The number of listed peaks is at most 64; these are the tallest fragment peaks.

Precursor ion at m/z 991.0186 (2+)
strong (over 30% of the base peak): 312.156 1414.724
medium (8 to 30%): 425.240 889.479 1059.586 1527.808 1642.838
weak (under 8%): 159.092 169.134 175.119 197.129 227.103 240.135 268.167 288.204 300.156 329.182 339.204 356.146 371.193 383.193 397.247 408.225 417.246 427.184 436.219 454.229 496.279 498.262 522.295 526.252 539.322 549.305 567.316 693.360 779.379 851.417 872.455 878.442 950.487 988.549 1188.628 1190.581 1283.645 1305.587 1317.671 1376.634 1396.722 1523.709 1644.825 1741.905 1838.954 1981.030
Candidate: AAPVDLPEEAVPVFEELR
Match probability: 99%
Modified residues: none; Formula: C90H141N21O29; Theoretical neutral mass: 1980.0204 Da; Backbone bonds with an ion: 14 of 17; Species: Streptomyces rimosus; Measured neutral mass: 1980.023 Da
Fragment assignments:
169.134: int PV-CO
175.119: y1
197.129: int PV
227.103: int PE
240.135: b3
268.167: int APV
288.204: y2
300.156: int EAV
312.156: int PVD
339.204: b4
356.146: int PEE
383.193: int APVD
417.246: y3
425.240: int PVDL
427.184: int PEEA
436.219: b5-H2O
454.229: b5
522.295: int PVDLP
526.252: int PEEAV
539.322: a6
549.305: b6-H2O
567.316: b6
693.360: y5
872.455: y7-NH3
889.479: y7
988.549: y8
1059.586: y9
1188.628: y10
1317.671: y11
1396.722: y12-H2O
1414.724: y12
1527.808: y13
1642.838: y14
1741.905: y15
1838.954: y16
1981.030: precursor

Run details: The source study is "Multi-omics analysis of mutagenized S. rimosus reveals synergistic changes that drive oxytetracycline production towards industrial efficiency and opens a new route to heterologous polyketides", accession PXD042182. The sample under study is from Streptomyces rimosus subsp. rimosus. Sample details: material: cells. Protease for the digest: trypsin. These spectra were measured on Q Exactive HF. Fragment peaks have been charge-reduced to 1+ wherever their charge could be determined.